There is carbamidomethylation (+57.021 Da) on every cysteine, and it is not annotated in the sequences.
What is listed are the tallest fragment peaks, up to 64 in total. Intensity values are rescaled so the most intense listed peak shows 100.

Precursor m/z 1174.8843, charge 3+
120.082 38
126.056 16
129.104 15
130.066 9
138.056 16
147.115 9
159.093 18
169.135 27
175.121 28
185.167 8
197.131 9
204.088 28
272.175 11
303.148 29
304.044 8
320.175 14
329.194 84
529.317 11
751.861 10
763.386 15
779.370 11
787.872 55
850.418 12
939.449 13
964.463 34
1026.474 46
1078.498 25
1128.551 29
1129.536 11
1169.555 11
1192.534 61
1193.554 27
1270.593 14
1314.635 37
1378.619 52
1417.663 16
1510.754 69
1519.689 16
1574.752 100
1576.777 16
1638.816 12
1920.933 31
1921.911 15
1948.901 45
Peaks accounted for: y1 +R at 175.121 | y2 +P at 272.175 | y3 +G at 329.194 | y5 +TV at 529.317 | y7 +SM[Oxidation] at 763.386 | y8 +S at 850.418 | y9 +N at 964.463 | y10 +N at 1078.498 | y11 +N at 1192.534 | y12 +W at 1378.619 | y14 +PV at 1574.752 | y14^2 at 787.872 | b2 +YR at 320.175 | b8 at 939.449 | b9 +S at 1026.474 | b11 +PF at 1270.593 | b12 +F at 1417.663 | b18 at 1948.901 | y11-CH4SO at 1128.551 | y12-CH4SO at 1314.635 | y14-CH4SO at 1510.754 | y14-NH3^2 at 779.370 | y16-CH4SO at 1638.816 | b2-NH3 at 303.148 | int PV-CO at 169.135 | int PV at 197.131 | imm(F) at 120.082 | imm(W) at 159.093
Possible peptides:
1. YRPASSYNSPFFTTNSGAPVWNNNSSM[Oxidation]TVGPR: very strong
Chemical formula: C154H224N44O50S; Precursor mass error: +7.2 ppm

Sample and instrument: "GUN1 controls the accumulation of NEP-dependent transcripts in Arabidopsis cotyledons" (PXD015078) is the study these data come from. The biological material was derived from Arabidopsis thaliana. Sample conditions: strain: Col-0; genotype: wild type; material: seedlings (cotyledons); treatment: lincomycin; time: 6 days after sowing; extract: soluble protein fraction. The peptides come from proteins digested with trypsin. Spectra from Q Exactive.